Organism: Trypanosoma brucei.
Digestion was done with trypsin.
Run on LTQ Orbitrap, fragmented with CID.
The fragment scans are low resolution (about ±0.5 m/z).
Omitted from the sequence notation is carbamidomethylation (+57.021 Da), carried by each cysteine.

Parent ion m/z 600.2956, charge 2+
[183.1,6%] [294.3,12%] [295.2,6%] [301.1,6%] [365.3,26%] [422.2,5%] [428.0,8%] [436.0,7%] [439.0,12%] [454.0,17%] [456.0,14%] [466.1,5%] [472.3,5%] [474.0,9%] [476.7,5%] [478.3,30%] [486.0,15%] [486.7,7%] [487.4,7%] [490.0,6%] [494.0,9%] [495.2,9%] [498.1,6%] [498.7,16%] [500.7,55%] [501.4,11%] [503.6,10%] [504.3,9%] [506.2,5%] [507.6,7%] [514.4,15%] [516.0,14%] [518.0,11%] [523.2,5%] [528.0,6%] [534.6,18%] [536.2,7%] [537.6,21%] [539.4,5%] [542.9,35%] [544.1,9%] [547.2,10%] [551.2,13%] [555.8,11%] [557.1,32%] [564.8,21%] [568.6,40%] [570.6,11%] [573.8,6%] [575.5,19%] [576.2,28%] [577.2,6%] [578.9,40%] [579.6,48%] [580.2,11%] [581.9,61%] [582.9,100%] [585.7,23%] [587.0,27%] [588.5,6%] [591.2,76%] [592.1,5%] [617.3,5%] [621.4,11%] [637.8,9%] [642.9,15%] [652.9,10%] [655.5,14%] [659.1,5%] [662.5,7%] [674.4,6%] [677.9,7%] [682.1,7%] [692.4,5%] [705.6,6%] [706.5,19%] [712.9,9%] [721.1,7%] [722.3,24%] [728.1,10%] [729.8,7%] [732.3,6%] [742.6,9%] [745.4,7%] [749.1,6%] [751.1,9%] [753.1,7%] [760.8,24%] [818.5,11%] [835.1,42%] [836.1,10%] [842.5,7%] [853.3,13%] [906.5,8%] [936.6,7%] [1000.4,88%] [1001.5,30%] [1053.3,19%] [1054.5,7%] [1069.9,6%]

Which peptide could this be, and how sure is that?
AQFM[Oxidation]DIIAM[Oxidation]K - very high

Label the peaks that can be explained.
183.1: b2-NH3; 294.3: y2; 365.3: y3; 466.1: a4; 478.3: y4; 494.0: b4; 500.7: y8 2+; 564.8: y9 2+; 706.5: y6; 722.3: b6; 853.3: y7; 906.5: b8; 1000.4: y8; 1001.5: y8 isotope; 1053.3: b9; 1054.5: b9 isotope

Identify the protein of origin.
73 kDa paraflagellar rod protein (PFRC, Q26789), residues 101 to 110.

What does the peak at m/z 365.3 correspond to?
The peak at m/z 365.3 comes from y3, that is, the last 3 residues (AMK), charge 1+.

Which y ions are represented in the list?
y2, y3, y4, y6, y7, y8 and y9.